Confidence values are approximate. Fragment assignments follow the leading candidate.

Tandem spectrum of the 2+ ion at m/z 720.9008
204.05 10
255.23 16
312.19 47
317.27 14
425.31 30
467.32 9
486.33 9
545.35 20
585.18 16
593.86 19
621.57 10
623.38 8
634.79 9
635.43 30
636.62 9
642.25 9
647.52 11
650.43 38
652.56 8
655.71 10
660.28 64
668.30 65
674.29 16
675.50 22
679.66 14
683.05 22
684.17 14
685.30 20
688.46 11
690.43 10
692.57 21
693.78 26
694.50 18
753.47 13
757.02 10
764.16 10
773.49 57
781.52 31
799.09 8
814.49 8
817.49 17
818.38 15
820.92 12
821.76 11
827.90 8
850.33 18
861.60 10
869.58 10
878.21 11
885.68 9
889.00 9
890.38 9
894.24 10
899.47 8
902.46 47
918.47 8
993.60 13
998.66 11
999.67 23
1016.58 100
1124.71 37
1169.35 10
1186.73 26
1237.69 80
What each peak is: y9 1016.58; b11 1237.69; b6 668.30; y6 660.28; y7 773.49; b3 312.19; y8 902.46; y12 2+ or b6-H2O 650.43; b10 1124.71; b7 781.52; b4 425.31; y11 1186.73; y5 545.35; y11 2+ 593.86; b2 255.23; y3 317.27; a7 753.47; b9-H2O 993.60; y2 204.05
Call: (fo)-LLGLNELDDLLGK
Confidence in the match: probable
Other contenders: none
PTMs: formylation on the N-terminus | Chemical formula: C64H109N15O22 | Measured neutral mass: 1439.787 Da | Residues the ladder does not order: L1-L2, D9-L10, G12-K13

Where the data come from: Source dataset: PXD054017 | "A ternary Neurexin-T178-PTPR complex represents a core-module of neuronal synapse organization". The study's record names Mus musculus and Rattus norvegicus. The digestion used trypsin. Low-resolution MS/MS; allow 0.5 m/z on fragment masses.